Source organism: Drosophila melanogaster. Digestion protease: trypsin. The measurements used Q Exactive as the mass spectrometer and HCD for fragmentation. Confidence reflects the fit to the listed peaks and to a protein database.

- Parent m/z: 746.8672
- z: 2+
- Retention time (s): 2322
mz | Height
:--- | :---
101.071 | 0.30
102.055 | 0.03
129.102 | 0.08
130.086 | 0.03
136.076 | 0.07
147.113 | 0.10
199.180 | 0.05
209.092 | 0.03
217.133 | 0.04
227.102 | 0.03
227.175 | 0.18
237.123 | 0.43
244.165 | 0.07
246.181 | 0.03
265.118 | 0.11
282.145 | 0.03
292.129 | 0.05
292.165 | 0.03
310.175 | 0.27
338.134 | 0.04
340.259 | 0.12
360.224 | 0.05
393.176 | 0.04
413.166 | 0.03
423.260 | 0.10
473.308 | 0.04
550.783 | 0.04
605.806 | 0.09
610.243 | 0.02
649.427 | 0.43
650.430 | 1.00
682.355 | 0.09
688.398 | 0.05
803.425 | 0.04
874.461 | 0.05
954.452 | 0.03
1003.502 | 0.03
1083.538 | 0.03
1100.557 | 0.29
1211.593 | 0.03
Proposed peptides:
  TYQPEADNTLNVK [99%]
PTMs: none; Formula: C64H101N17O24; Theoretical neutral mass: 1491.7205 Da; Precursor error: -0.5 ppm; Backbone bonds with an ion: 10 of 12; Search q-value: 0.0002; Measured neutral mass: 1491.720 Da; Peptide ends: one end was not made by the enzyme
What each peak is: 101.071 imm(Q); 102.055 imm(E); 129.102 y1-18; 130.086 y1-17; 136.076 imm(Y); 147.113 y1; 237.123 a2; 246.181 y2; 265.118 b2; 360.224 y3; 393.176 b3; 413.166 int PEAD; 473.308 y4; 550.783 y10^2; 605.806 y11-18^2; 688.398 y6; 803.425 y7; 874.461 y8; 1003.502 y9; 1083.538 y10-17; 1100.557 y10; 1211.593 y11-17